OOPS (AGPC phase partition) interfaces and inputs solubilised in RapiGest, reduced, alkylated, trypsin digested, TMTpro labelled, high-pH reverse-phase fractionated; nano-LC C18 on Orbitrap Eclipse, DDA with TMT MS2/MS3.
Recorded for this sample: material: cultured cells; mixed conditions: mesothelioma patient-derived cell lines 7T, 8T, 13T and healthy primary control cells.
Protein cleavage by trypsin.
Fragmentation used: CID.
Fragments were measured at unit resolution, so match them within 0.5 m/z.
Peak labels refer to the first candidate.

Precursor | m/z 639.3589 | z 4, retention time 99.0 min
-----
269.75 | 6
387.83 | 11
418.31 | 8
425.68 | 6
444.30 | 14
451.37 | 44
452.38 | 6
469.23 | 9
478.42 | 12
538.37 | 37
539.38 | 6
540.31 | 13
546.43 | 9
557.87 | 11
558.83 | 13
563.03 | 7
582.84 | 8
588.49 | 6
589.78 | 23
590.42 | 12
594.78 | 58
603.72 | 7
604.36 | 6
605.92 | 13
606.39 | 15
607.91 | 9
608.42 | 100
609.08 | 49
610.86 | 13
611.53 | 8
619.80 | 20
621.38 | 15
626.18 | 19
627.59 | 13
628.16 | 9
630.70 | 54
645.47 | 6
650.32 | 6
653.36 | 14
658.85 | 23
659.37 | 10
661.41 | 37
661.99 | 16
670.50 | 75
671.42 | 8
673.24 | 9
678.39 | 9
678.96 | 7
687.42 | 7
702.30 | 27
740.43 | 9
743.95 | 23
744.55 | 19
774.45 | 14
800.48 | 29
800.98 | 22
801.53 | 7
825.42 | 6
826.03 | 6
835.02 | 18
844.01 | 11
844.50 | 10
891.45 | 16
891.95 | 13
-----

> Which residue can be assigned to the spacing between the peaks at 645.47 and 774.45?
The residue matching the gap of 128.98 is glutamate (E), residue mass 129.04.

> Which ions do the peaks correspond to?
451.37 → y1
538.37 → y2
269.75 → y2^2
653.36 → y3
740.43 → y4
478.42 → y6^2
619.80 → y9^2
670.50 → y10^2
891.45 → y14^2
418.31 → b1
546.43 → b2
645.47 → b3
774.45 → b4
608.42 → b8^2
658.85 → b9^2
687.42 → b10^2
743.95 → b11^2
800.48 → b12^2
844.01 → b13^2
825.42 → y13-H2O^2
452.38 → y1 iso1
539.38 → y2 iso1

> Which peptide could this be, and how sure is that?
1. (tmtpro)-LQVELDNVTGLLSQSDSK(tmtpro), probability 99%

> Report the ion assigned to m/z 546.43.
The ion b2 gives the peak at m/z 546.43; it corresponds to the first 2 residues (LQ), charge 1+.

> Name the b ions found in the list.
b1, b2, b3, b4, b8, b9, b10, b11, b12 and b13.